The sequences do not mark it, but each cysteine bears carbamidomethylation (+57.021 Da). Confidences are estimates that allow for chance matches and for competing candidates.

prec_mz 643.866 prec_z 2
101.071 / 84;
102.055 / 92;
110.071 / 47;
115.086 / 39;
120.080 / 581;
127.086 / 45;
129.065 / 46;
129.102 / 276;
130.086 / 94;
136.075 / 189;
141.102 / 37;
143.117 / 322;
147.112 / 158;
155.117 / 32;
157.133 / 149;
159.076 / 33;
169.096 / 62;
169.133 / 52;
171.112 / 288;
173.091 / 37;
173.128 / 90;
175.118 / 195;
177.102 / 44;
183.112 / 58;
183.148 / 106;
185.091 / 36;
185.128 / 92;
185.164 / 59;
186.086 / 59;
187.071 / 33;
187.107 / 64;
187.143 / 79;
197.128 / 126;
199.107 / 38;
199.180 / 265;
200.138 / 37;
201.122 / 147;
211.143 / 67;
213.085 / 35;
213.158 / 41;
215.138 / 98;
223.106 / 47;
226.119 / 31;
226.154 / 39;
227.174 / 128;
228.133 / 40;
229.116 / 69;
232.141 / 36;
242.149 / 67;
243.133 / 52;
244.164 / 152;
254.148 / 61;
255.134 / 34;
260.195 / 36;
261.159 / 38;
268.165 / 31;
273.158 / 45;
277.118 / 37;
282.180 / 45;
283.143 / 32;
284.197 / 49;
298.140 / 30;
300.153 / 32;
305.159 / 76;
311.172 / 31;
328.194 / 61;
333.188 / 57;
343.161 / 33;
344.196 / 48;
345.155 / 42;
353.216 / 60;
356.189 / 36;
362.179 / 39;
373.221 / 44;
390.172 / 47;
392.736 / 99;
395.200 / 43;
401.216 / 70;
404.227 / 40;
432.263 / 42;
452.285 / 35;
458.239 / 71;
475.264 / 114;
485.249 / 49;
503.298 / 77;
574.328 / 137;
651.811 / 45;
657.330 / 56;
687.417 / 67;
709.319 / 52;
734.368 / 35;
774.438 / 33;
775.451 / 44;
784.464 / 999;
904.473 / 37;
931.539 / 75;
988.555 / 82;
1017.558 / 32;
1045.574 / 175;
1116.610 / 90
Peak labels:
y1	175.118
y2	232.141
y3	333.188
y6	574.328
y7	687.417
y8	784.464
y8++	392.736
y9	931.539
y10	988.555
y11	1045.574
y12	1116.610
b2	171.112
b3	242.149
b5	356.189
b6-H2O	485.249
a2	143.117
a5	328.194
AGG internal	186.086
PLA internal	282.180
PLAA internal	353.216
PLAAV internal	452.285
F immonium	120.080
Candidate: GLAGGFPLAAVTGR, 0.99
PTMs: none
Molecular formula: C58H95N17O16
Monoisotopic mass: 1285.7143 Da
Bonds covered: 10 of 13
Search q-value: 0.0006
Order not shown by the fragments: G1-L2, A9-V11

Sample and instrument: Protease: trypsin. Spectra were acquired by HCD fragmentation; the instrument was Q Exactive Plus.